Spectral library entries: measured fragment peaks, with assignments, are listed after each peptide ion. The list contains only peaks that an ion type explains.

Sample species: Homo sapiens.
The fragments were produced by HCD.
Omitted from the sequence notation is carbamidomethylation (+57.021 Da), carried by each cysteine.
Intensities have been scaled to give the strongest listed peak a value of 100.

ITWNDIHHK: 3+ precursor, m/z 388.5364
110.071 88 H immonium
129.102 31 y1-H2O
130.086 15 y1-NH3
147.112 18 y1
159.091 50 W immonium
187.144 40 a2
215.138 20 b2
260.139 65 int TW-CO
266.161 39 y2-H2O
275.125 49 int HH
284.171 50 y2
288.134 34 int TW
382.195 9 y6++
403.218 13 y3-H2O
421.229 40 y3
466.722 37 y7-NH3++
475.234 27 y7++
480.219 20 int NDIH
525.760 31 y8++
534.315 24 y4
745.370 13 y6-H2O
746.360 16 y6-NH3
763.383 100 y6
Match probability: 99%

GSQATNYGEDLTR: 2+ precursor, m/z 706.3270
101.071 83 Q immonium
102.055 9 E immonium
127.050 11 b2-H2O
136.075 14 Y immonium
145.060 10 b2
159.076 8 int GE-CO
175.119 18 y1
187.071 17 int GE
216.098 13 int SQ
255.109 22 b3-H2O
273.119 29 b3
276.166 13 y2
344.154 16 b4
389.250 23 y3
504.280 20 y4
625.296 19 y11-H2O++
633.315 11 y5
690.341 92 y6
853.405 67 y7
967.450 62 y8
1068.493 100 y9
1139.533 69 y10
Match probability: 99%

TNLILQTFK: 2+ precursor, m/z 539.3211
147.114 5 y1
188.104 5 a2
198.088 5 b2-H2O
199.072 5 b2-NH3
199.181 5 int LI-CO
216.099 100 b2
227.176 9 int LI
242.150 6 int LQ
294.183 10 y2
329.183 28 b3
395.230 32 y3
506.265 5 y4-NH3
523.290 14 y4
636.373 93 y5
749.458 54 y6
862.543 44 y7
Match probability: 99%